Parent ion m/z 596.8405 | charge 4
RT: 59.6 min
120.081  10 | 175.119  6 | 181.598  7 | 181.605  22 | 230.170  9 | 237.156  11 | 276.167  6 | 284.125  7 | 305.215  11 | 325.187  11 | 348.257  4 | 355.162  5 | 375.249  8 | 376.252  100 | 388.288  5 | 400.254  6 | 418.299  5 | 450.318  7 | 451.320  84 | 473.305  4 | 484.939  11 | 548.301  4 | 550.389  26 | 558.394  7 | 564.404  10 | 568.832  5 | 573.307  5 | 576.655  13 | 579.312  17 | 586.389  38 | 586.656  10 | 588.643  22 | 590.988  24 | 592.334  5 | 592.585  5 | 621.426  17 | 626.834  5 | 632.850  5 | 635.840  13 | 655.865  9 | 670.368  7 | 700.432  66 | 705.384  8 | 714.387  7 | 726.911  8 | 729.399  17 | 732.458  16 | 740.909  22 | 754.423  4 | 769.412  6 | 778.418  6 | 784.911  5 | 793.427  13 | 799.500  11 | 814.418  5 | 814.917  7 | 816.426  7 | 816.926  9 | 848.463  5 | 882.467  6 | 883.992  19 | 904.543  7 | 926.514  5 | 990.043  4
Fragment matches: 451.32 -> y1 +K[+304.2071] | 550.39 -> y2 +V | 621.43 -> y3 +A | 568.83 -> y8++ | 655.87 -> y10++ +SS | 729.40 -> y11++ +F | 793.43 -> y12++ +Q | 376.25 -> b1 +[+304.2071]-A | 473.31 -> b2 +P | 586.39 -> b3 +L | 700.43 -> b4 +N | 799.50 -> b5 +V | 784.91 -> y12-NH3++ | 348.26 -> a1 | 558.39 -> a3 | 592.33 -> precursor-H2O++++ | 592.59 -> precursor-NH3++++ | 325.19 -> int(PLN) | 120.08 -> immonium F | 305.22 -> whole tag
First choice: [+304.2071]-APLNVQFSSPLPGEAVK[+304.2071] with a sodium ion in place of a proton (+21.982 Da) (unlocalised)
How sure: 0.90
Competing matches: none close
Organism: Mus musculus

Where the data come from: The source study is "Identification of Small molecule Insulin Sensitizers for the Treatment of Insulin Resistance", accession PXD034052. Species of origin: Mus musculus. Sample conditions: multiplex: pooled TMTpro-16plex channels of mixed experimental conditions. Peptides were generated by digestion with trypsin. The fragmentation method was HCD, and the measurements were made on Orbitrap Eclipse.